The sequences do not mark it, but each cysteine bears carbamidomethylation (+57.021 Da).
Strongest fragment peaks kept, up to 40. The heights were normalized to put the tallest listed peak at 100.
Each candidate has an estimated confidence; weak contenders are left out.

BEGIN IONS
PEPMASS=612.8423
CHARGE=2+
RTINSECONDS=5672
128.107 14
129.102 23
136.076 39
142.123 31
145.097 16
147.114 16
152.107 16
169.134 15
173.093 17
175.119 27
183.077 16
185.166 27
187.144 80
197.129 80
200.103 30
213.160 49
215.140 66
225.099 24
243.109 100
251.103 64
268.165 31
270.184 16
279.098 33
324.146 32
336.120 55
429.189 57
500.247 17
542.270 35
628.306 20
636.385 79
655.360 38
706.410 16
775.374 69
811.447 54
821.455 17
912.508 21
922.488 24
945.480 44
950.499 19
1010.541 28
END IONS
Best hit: LTAQGVLLWHS - 99%
Modified residues: none; Cleavages seen: 6 of 10; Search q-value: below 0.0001; Organism: Bombyx mori; Order taken from the database: L1-T2, A3-Q4, G5-V6, H10-S11
Annotated peaks: 145.097: int TA-CO; 173.093: int TA; 185.166: int VL-CO; 187.144: a(2); 197.129: b(2)-H2O; 200.103: int AQ; 213.160: int VL; 215.140: b(2); 225.099: y(2)-H2O; 243.109: y(2); 268.165: b(3)-H2O; 270.184: int GVL; 324.146: int WH; 429.189: y(3); 542.270: y(4); 655.360: y(5); 811.447: y(7); 922.488: y(8)-NH3; 1010.541: y(9)

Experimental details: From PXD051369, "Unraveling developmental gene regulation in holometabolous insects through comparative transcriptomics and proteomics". The sample derives from Bombyx mori. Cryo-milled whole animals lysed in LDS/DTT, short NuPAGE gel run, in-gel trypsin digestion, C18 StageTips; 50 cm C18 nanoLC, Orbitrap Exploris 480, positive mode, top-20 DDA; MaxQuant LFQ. The proteins were cleaved with trypsin. The instrument in this experiment was Orbitrap Exploris 480; ions were fragmented by HCD.